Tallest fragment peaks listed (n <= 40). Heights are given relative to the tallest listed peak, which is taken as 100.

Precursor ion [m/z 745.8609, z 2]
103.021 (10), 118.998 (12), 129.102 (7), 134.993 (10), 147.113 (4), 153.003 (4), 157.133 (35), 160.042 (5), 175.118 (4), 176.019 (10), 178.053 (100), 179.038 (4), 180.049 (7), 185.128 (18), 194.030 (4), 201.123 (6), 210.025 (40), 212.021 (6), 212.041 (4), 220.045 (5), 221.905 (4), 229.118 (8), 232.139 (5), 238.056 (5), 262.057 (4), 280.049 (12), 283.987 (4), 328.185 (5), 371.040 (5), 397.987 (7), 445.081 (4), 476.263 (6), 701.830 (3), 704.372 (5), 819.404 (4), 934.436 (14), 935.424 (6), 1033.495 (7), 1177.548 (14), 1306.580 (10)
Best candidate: AIEGSVDDLDLMGR, secure
Formula: C61H103N17O24S | Calculated mass: 1489.7083 Da | Precursor error: -0.7 ppm | Intensity explained: 29% | Cleavages seen: 9 of 13 | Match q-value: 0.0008
Assignments: 157.133: a2 | 175.118: y1 | 185.128: b2 | 232.139: y2 | 476.263: y4 | 701.830: y13-NH3(2+) | 704.372: y6 | 819.404: y7 | 934.436: y8 | 1033.495: y9 | 1177.548: y11 | 1306.580: y12

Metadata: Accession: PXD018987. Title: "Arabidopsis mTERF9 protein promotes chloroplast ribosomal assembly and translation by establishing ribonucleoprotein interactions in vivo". The sample was prepared from Arabidopsis thaliana. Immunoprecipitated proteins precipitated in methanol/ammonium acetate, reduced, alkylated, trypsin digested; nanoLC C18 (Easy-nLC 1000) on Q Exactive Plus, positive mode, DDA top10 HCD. The digest was prepared with trypsin.